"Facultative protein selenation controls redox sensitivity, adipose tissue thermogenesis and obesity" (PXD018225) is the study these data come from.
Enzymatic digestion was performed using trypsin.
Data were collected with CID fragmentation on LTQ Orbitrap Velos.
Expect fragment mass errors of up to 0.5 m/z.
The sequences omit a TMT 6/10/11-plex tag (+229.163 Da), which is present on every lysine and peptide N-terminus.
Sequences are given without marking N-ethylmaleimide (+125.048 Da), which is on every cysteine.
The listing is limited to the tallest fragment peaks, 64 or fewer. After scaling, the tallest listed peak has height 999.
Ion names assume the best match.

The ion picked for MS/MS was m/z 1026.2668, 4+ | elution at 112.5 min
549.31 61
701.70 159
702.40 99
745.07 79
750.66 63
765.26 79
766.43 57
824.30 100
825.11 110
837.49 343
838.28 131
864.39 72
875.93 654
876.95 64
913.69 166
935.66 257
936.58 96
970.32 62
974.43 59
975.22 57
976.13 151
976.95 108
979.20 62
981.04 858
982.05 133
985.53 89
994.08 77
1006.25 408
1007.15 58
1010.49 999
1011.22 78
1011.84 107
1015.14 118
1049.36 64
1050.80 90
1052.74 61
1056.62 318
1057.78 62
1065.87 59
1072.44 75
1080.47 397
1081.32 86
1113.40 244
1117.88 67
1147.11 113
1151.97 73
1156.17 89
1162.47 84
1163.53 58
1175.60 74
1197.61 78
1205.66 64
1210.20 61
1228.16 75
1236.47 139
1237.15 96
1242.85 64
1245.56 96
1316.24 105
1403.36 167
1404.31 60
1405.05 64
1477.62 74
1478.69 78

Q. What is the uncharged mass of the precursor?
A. 4101.038 Da, obtained as 4 × (m/z − 1.00728).

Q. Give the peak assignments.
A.
y6: 765.26
y7: 864.39
y10: 1162.47
y13: 1477.62
y21^2+: 1228.16
y24^3+: 1015.14
b8: 1175.60
b10^2+: 824.30
b17^3+: 837.49
b18^3+: 875.93
b19^3+: 913.69
b21^3+: 981.04
b23^3+: 1056.62
b24^3+: 1080.47
b25^3+: 1113.40
b26^3+: 1156.17
y8 or y16^2+: 935.66
y10 isotope: 1163.53
y13 isotope: 1478.69

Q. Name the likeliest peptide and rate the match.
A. {"GLATFCLDKDALRDEYDDLSDLNAVQM(ox)ESVR": 0.98}

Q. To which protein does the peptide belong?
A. Membrane-associated progesterone receptor component 2 (Pgrmc2, Q80UU9), residues 148 to 178.

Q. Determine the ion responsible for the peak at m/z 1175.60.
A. At m/z 1175.60 the ion is b8, which denotes the first 8 residues (GLATFCLD), charge 1+.